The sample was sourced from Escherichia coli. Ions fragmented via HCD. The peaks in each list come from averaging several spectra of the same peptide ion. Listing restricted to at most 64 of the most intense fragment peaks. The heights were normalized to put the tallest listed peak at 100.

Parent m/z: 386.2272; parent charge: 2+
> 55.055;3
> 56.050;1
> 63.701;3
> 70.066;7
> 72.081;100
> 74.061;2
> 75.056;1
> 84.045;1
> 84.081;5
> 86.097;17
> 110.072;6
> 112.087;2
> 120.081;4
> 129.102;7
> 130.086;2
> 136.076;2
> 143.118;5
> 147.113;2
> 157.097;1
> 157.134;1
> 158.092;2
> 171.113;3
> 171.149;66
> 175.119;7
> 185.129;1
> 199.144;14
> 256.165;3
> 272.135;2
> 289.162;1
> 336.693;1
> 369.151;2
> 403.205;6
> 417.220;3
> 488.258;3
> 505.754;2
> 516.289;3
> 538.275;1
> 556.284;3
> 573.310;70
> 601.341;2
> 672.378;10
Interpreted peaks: 175.119 y1 +R, 289.162 y2 +N, 403.205 y3 +N, 516.289 y4 +I, 573.310 y5 +G, 672.378 y6 +V, 336.693 y6²⁺, 199.144 b2 +VV, 256.165 b3 +G, 158.092 y1-NH3, 272.135 y2-NH3, 556.284 y5-NH3, 171.149 a2, 129.102 internal VG-CO, 143.118 internal GI-CO, 157.097 internal VG, 171.113 internal GI, 72.081 imm. V, 86.097 imm. L/I, 112.087 imm. R-NH3
Shortlist:
1) VVGINNR (0.99)
Modifications: none | Formula: C32H58N12O10 | Backbone bonds with an ion: 6 of 6 | Taxon: Escherichia coli | Residues whose order the peaks leave open: none